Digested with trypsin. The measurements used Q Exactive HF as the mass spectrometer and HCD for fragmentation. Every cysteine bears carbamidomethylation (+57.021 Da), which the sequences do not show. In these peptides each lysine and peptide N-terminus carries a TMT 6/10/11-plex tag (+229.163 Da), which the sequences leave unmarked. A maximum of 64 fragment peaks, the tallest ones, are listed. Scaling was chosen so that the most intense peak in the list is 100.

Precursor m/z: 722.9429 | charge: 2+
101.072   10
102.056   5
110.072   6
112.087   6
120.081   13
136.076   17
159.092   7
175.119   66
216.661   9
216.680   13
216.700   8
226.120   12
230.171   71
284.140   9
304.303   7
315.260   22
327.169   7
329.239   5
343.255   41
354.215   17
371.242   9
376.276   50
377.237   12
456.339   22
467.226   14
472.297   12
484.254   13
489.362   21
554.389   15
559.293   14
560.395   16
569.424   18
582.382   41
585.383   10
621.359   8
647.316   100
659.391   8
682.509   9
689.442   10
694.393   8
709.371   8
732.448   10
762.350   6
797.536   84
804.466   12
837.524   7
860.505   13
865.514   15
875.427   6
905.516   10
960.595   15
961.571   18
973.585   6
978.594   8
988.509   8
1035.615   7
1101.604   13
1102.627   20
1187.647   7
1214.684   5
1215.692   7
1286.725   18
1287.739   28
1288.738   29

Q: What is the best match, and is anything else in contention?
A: IEIFQTLPVR
How sure: 99%

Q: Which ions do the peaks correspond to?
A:
175.119 y1
371.242 y3
973.585 y8
1102.627 y9
343.255 b1
472.297 b2
585.383 b3
732.448 b4
860.505 b5
354.215 y3-NH3
315.260 a1
101.072 imm(Q)
102.056 imm(E)
112.087 imm(R-NH3)
120.081 imm(F)
230.171 whole tag

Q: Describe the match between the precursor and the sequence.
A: The calculated m/z is 722.9399, so the error is +4.2 ppm.

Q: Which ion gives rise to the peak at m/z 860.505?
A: Ion b5 is the peak at m/z 860.505: the first 5 residues (IEIFQ), charge 1+.

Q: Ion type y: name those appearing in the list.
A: y1, y3, y8 and y9.